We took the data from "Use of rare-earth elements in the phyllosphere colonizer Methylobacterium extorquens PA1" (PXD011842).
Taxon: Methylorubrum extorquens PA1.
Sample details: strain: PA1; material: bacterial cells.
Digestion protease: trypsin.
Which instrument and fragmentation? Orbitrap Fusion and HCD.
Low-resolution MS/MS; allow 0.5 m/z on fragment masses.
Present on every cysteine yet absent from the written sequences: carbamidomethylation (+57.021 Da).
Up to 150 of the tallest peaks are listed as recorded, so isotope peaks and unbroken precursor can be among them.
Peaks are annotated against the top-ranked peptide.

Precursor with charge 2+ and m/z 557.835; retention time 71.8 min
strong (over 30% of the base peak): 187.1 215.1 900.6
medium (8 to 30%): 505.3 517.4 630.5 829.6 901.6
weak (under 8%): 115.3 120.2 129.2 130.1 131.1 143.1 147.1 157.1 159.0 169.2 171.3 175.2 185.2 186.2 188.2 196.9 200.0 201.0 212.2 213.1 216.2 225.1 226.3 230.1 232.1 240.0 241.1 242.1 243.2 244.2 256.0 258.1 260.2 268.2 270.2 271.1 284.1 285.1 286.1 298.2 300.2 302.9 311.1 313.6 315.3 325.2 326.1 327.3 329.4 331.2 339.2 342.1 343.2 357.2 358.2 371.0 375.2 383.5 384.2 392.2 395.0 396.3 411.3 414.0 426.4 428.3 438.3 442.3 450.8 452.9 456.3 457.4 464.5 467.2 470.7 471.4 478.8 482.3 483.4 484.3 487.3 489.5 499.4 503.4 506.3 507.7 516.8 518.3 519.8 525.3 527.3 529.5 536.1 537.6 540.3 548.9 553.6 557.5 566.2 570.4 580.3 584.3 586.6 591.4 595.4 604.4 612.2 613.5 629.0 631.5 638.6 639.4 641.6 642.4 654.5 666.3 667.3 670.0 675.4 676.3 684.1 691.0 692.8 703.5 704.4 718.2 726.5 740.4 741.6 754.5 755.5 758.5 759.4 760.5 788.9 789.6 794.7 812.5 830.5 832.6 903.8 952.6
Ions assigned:
187.1  a2
900.6  y8
215.1  b2
829.6  y7
901.6  y8 isotope
630.5  y5
517.4  y4
286.1  b3
758.5  y6
331.2  y3
830.5  y7 isotope
260.2  y2
570.4  a6
499.4  y4-18
450.8  y8^2
147.1  y1
518.3  y4 isotope
159.0  imm(W)
357.2  b4
242.1  y2-18
631.5  y5 isotope
759.4  y6 isotope
Assignment: TLAAQLWALK, probability 0.99
Mods: none | Chemical formula: C53H87N13O13 | Monoisotopic mass: 1113.6546 Da | Explained intensity: 54% | Backbone bonds with an ion: 8 of 9 | Measured neutral mass: 1113.655 Da | Order taken from the database: T1-L2